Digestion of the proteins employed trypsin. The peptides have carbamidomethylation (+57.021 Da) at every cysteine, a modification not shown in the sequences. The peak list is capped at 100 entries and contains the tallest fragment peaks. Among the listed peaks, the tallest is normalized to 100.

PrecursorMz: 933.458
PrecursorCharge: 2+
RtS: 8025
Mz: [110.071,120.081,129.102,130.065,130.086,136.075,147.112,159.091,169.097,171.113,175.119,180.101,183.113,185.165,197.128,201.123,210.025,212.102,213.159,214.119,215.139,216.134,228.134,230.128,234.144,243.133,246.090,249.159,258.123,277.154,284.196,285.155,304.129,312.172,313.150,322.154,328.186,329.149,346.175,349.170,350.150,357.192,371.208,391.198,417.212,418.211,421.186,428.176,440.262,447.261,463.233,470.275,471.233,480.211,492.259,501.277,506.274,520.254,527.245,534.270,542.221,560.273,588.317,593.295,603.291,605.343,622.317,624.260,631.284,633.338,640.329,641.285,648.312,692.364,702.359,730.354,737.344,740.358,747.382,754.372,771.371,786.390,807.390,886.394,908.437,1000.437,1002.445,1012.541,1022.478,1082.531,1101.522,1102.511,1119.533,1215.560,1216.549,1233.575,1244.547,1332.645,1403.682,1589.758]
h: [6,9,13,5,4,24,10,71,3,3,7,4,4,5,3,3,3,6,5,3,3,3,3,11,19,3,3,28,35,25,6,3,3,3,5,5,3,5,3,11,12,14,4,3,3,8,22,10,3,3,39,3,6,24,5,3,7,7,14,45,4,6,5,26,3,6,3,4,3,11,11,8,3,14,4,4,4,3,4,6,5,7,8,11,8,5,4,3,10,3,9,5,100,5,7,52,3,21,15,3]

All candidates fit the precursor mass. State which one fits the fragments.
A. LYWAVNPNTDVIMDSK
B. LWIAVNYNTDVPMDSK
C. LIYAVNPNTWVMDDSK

Result: A, LYWAVNPNTDVIMDSK. Count the b and y ions that match: 20 for A, 4 for B and 3 for C.

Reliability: near certain
Annotation:
129.102  y1-H2O
130.086  y1-NH3
136.075  imm(Y)
147.112  y1
159.091  imm(W)
171.113  int(AV)
185.165  int(VI-CO)
212.102  int(NP)
213.159  int(VI)
214.119  int(VN)
216.134  y2-H2O
230.128  int(WA-CO)
234.144  y2
249.159  a2
258.123  int(WA)
277.154  b2
285.155  int(AVN)
313.150  int(PNT)
322.154  int(YW-CO)
328.186  int(DVI)
349.170  y3
350.150  int(YW)
357.192  int(WAV)
421.186  int(YWA)
428.176  int(PNTD)
463.233  b3
471.233  int(WAVN)
480.211  y4
506.274  a4
520.254  int(YWAV)
527.245  int(PNTDV)
534.270  b4
560.273  y10 2+
593.295  y5
605.343  a5
633.338  b5
640.329  int(PNTDVI)
692.364  y6
730.354  b6-NH3
747.382  b6
807.390  y7
908.437  y8
1022.478  y9
1101.522  y10-H2O
1102.511  y10-NH3
1119.533  y10
1215.560  y11-H2O
1216.549  y11-NH3
1233.575  y11
1332.645  y12
1403.682  y13
1589.758  y14